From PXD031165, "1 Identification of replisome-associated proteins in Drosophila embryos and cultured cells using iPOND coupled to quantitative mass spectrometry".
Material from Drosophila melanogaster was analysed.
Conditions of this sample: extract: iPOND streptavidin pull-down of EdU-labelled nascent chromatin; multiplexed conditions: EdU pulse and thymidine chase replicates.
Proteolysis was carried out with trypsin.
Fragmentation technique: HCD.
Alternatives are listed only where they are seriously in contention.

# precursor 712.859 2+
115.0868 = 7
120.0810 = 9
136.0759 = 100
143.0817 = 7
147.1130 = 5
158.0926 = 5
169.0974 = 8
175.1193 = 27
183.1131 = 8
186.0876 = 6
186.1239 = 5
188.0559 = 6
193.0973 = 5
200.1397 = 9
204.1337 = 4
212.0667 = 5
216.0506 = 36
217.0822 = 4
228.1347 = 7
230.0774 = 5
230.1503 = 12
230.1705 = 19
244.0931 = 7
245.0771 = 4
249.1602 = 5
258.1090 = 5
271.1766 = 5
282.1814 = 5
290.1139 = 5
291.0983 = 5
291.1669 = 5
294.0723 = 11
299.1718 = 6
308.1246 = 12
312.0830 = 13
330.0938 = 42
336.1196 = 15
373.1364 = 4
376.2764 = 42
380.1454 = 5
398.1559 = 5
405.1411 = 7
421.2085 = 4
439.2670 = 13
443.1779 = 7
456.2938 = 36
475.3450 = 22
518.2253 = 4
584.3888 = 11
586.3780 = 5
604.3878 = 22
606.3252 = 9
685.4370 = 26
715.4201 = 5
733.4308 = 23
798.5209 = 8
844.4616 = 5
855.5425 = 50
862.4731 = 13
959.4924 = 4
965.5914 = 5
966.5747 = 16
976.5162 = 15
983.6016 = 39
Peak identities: 136.0759 (immonium Y), 376.2764 (y1), 733.4308 (y4), 604.3878 (y3), 475.3450 (y2), 230.1705 (cleaved tag), 336.1196 (b3), 976.5162 (y6), 862.4731 (y5), 308.1246 (a3), 844.4616 (y5-H2O), 715.4201 (y4-H2O), 586.3780 (y3-H2O), 959.4924 (y6-NH3), 373.1364 (int. NEE)
Proposed peptides:
#1 DGYLNEEEVK(+229.16) (prob. 99%)
Mods: a TMT 6/10/11-plex tag on K10; Calculated monoisotopic mass: 1423.7034 Da; Intensity explained: 36%; Bond coverage: 7 of 9; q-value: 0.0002; Protein: Reticulocalbin-3 (scf, Q9W0H8); Observed mass: 1423.703 Da; Order not shown by the fragments: D1-Y3